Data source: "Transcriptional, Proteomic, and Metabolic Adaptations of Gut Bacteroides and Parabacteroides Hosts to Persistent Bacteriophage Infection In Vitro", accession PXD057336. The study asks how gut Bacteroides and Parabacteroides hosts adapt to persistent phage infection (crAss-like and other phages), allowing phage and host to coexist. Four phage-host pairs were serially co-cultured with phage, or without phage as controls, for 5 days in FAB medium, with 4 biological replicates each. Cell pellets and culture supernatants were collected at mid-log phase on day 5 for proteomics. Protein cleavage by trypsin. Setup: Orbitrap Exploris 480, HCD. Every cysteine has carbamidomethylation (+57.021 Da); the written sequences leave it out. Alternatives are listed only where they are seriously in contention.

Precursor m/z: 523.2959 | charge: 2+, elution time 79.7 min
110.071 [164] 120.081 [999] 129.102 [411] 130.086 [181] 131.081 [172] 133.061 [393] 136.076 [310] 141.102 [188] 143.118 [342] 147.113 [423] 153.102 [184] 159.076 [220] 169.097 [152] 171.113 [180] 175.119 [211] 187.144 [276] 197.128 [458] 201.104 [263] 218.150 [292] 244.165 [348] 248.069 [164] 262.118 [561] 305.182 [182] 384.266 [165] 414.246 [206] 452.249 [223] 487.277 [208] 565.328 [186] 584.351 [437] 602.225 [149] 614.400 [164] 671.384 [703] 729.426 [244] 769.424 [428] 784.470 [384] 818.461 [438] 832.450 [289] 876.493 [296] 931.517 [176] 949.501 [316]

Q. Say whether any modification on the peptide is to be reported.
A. No, there is none to report.

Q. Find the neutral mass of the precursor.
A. The m/z less the proton mass (1.00728), all multiplied by 2, is 1044.577 Da.

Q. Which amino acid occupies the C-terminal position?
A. Arginine (R).

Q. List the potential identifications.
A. FNLSGIAPAR - secure

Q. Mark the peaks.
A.
immonium F 120.081
y1 175.119
b2 262.118
y4 414.246
y6 584.351
y7 671.384
y8 784.470